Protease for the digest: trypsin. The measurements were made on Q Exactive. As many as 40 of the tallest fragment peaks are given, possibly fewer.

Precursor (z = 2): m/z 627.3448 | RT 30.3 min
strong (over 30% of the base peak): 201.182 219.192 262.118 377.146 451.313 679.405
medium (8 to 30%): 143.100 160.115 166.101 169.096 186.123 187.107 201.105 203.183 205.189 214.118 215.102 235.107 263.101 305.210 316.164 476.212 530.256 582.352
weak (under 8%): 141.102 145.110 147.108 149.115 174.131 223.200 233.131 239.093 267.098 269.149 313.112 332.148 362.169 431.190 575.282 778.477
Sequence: VDFNVPMK(itraq8)
Match probability: 99%
Formula: C50[13C]7H92N13[15N]O15S | Monoisotopic mass: 1252.6792 Da | Matched intensity: 62% | Bonds covered: 6 of 7 | Observed mass: 1252.675 Da | Residues whose order the peaks leave open: V1-D2
What each peak is: {"internal NV-CO": 186.12, "a2": 187.11, "internal NV": 214.12, "b2": 215.10, "internal DF-CO": 235.11, "internal FN": 262.12, "internal DF": 263.10, "intact tag": 305.21, "b3": 362.17, "internal DFN": 377.15, "y1": 451.31, "b4": 476.21, "b5": 575.28, "y2": 582.35, "y3": 679.41, "y4": 778.48}